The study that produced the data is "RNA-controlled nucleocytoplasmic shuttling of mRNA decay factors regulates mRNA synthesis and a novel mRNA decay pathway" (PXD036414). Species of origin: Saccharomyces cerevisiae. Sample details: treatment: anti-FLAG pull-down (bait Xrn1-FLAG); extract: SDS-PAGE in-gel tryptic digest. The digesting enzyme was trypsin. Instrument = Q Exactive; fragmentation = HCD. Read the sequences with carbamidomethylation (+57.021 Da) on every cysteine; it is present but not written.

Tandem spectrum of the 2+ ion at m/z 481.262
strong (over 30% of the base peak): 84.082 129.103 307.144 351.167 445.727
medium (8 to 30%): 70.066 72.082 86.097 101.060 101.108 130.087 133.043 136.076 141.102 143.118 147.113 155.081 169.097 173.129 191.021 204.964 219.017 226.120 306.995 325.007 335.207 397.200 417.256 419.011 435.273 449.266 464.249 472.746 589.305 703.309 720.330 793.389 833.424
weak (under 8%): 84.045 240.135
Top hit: KLQDAVCK
Assignment confidence: very strong, 99%
Calculated mass: 960.5063 Da | Share of listed intensity explained: 47% | Bonds covered: 4 of 7 | From protein: Long-chain-fatty-acid--CoA ligase 4 (FAA4, P47912) | Taxon: Saccharomyces cerevisiae | Observed mass: 960.509 Da
What each peak is: 129.10: y(1)-H2O, 84.08: imm(K-NH3), 307.14: y(2), 147.11: y(1), 86.10: imm(L/I), 833.42: y(7), 72.08: imm(V), 720.33: y(6), 472.75: precursor-NH3^2, 133.04: imm(C(cam)), 130.09: y(1)-NH3, 703.31: y(6)-NH3, 101.11: a(1), 84.05: imm(Q-NH3)